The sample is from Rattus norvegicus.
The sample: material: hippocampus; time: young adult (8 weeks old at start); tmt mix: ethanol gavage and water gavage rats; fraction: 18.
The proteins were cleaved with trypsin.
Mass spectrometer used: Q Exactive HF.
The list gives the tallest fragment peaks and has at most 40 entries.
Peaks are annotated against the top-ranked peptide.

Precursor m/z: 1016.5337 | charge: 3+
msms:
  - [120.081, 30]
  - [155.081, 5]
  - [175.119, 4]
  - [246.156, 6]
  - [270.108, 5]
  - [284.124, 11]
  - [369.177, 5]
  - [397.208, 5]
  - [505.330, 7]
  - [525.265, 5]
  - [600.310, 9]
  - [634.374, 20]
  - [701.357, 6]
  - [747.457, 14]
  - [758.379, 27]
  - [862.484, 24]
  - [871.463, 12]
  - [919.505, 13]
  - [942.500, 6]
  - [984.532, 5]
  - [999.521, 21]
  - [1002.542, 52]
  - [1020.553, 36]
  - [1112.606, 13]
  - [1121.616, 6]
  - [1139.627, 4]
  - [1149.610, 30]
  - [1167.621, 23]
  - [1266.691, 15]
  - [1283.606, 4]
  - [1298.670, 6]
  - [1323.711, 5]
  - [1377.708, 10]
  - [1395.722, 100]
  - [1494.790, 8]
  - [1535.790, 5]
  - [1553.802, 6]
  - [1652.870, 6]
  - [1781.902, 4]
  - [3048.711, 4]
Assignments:
y1 +R 175.12
y2 +A 246.16
y6 600.31
y7 +T 701.36
y8 +G 758.38
y9 +L 871.46
y10 +A 942.50
y11 +G 999.52
y12 +L 1112.61
y14 +GE 1298.67
y15 +P 1395.72
y16 +V 1494.79
y19 +GTE 1781.90
b2 +[+304.2071]-SI 505.33
b3 +E 634.37
b4 +L 747.46
b5 +D 862.48
b6 +G 919.51
b7 +T 1020.55
b8 +F 1167.62
b9 +V 1266.69
b10 +G 1323.71
b12 +TE 1553.80
b13 +V 1652.87
y15-H2O 1377.71
b7-H2O 1002.54
b8-H2O 1149.61
b12-H2O 1535.79
a8 1139.63
int. PG 155.08
int. PGE 284.12
int. PAEA 369.18
int. PGEL 397.21
int. PGELGA 525.27
immonium F 120.08
Suggested sequence: [+304.2071]-SIELDGTFVGTEVPGELGALGTGPAEAR
Conf.: firm
PTMs: a TMTpro tag on the N-terminus
Chemical formula: C127[13C]7H216N32[15N]2O46
Calculated monoisotopic mass: 3046.5783 Da
Share of listed intensity explained: 96%
Cleavages seen: 21 of 27
Source protein: Sodium/calcium exchanger 2 (Slc8a2, P48768)
Taxon: Rattus norvegicus
Neutral mass: 3046.579 Da
Residues the ladder does not order: S1-I2, T11-E12, G15-E16, G23-E26